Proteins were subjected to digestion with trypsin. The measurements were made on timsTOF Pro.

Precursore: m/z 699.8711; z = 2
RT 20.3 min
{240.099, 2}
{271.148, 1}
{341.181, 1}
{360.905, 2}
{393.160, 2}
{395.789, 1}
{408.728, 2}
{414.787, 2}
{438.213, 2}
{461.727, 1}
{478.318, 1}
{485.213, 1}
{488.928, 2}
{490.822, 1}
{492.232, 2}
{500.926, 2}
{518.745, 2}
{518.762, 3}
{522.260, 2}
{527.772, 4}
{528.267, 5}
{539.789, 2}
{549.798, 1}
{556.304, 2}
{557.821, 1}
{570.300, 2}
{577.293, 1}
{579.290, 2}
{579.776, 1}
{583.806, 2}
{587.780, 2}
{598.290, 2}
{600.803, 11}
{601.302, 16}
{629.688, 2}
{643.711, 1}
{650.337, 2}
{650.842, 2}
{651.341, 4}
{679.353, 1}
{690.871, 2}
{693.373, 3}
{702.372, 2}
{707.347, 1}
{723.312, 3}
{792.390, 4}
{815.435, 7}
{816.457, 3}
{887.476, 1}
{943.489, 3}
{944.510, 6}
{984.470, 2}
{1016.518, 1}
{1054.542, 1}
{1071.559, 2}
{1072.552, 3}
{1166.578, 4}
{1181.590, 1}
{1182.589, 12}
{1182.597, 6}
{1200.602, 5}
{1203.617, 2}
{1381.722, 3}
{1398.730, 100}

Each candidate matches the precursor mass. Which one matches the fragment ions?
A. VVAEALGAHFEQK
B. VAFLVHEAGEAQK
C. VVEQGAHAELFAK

It is C, VVEQGAHAELFAK. Ion types: b and y; matched: 3 for A, 1 for B and 8 for C.

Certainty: firm, 99%
Assignments: 527.77 y10-NH3(2+) | 600.80 y11(2+) | 601.30 y11(2+)+i | 650.34 y12(2+) | 650.84 y12(2+)+i | 690.87 precursor-H2O(2+) | 792.39 b8 | 815.44 y7 | 943.49 y9 | 1016.52 b10-H2O | 1054.54 y10-NH3 | 1071.56 y10 | 1181.59 b11 | 1182.59 y11-H2O | 1200.60 y11 | 1398.73 precursor